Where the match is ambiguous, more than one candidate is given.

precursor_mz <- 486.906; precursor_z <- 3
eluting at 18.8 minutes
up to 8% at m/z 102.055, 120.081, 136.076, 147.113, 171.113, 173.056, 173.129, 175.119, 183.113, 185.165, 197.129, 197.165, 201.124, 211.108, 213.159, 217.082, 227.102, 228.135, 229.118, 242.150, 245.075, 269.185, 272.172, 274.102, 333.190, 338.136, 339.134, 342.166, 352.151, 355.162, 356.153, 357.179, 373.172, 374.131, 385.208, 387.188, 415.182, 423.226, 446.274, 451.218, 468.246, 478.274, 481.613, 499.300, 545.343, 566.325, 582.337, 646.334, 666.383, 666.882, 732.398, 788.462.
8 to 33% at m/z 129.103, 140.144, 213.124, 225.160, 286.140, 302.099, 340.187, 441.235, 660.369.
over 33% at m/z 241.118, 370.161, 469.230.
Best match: QFSYTSVM[+15.9949]QVPR
Estimated probability: 90%
Next best: none close
Elemental formula: C64H99N17O20S; Calculated mass: 1457.6973 Da; Explained intensity: 6%; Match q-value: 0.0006; Protein: Large ribosomal subunit protein uL5 (rplE, Q9KNZ6); Residues: 19-30; Residues whose order the peaks leave open: Q1-V7, Q9-V10
Explained peaks: 175.119 y1, 272.172 y2, 499.300 y4, 646.334 y5, 582.337 y5-CH4SO, 120.081 immonium F, 136.076 immonium Y
Apparently also in the isolation window: KSLTEIKDVLASR (3+), giving 333.190 y3, 446.274 y4, 545.343 y5, 660.369 y6, 788.462 y7

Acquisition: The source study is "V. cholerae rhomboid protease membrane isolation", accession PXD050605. Sample species: Vibrio cholerae O1 biovar El Tor str. N16961. Membrane fractions of Vibrio cholerae wild type, a glpG deletion mutant and an rssP insertion mutant were compared by label-free proteomics. The aim was to find proteins that need the rhomboid proteases GlpG or RssP for membrane localization. The sample: strain: N16961; material: membrane fraction; fraction: gel band 10. The proteins were cleaved with trypsin. The experiment used Orbitrap Fusion Lumos as its mass spectrometer.